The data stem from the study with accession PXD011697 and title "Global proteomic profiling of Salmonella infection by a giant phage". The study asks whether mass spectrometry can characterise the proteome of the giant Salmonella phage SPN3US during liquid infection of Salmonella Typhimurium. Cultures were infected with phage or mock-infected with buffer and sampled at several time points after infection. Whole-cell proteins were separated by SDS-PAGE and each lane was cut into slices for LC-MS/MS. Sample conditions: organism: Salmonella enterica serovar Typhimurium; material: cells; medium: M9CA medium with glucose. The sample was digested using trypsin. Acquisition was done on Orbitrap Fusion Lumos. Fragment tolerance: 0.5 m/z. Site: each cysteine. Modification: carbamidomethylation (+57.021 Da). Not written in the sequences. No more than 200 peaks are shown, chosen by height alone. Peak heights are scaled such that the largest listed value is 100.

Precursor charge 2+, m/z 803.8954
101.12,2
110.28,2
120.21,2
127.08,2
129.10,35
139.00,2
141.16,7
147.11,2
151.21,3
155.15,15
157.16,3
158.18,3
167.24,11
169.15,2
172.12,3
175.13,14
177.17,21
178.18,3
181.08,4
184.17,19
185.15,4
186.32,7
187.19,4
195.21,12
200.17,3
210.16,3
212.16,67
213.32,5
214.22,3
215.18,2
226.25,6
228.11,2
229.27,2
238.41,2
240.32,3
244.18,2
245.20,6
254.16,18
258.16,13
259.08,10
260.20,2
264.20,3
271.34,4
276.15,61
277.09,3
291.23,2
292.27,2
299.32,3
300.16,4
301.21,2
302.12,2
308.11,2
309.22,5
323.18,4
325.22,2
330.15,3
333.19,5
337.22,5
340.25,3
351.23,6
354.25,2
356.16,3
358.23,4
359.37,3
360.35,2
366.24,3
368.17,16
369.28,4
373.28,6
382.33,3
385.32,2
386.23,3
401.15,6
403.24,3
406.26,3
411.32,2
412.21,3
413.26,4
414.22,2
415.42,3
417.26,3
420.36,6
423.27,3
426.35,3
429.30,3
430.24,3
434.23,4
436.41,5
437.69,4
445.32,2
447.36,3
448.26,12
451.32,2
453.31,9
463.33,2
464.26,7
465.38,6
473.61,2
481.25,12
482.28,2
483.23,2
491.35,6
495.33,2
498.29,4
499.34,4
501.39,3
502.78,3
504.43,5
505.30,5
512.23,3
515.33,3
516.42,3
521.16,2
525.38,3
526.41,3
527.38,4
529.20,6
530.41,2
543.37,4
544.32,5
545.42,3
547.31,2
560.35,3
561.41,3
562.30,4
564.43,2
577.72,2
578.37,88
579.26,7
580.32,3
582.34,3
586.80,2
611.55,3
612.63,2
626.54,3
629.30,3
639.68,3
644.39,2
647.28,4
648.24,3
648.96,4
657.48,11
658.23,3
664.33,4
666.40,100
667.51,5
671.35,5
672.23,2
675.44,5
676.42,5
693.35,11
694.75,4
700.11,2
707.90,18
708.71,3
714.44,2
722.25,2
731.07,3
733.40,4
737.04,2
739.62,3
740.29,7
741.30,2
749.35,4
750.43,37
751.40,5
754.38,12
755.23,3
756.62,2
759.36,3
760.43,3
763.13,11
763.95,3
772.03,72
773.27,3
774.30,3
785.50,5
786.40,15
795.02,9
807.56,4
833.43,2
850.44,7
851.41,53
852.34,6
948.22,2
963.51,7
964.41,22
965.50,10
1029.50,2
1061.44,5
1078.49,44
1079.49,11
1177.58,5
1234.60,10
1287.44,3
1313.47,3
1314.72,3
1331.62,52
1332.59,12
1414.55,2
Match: KM(+15.99)PGVNLTGN(+0.98)SASGTR - high, 98%
PTMs: oxidation on M2 and deamidation on N10
Formula: C64H111N21O25S
Bond coverage: 12 of 15
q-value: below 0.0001
Order not shown by the fragments: K1-M2, A12-S13, G14-T15
Fragment annotation:
mz,ion
101.12,a1
175.13,y1
258.16,b2-H2O or y2-H2O
276.15,y2 or b2
333.19,y3
356.16,b3-NH3
373.28,b3
403.24,y4-NH3
412.21,b4-H2O
413.26,b4-NH3
430.24,b4
491.35,y5
512.23,b5-NH3
529.20,b5
578.37,y6
579.26,y6 iso1
657.48,y14-H2O^2 or b14-H2O^2
666.40,y14^2 or b14^2
693.35,y7
750.43,y8
751.40,y8 iso1
795.02,p-H2O^2
851.41,y9
852.34,y9 iso1
964.41,y10
965.50,y10 iso1
1029.50,b10
1061.44,y11-NH3
1078.49,y11
1079.49,y11 iso1
1177.58,y12
1234.60,y13
1331.62,y14
1332.59,y14 iso1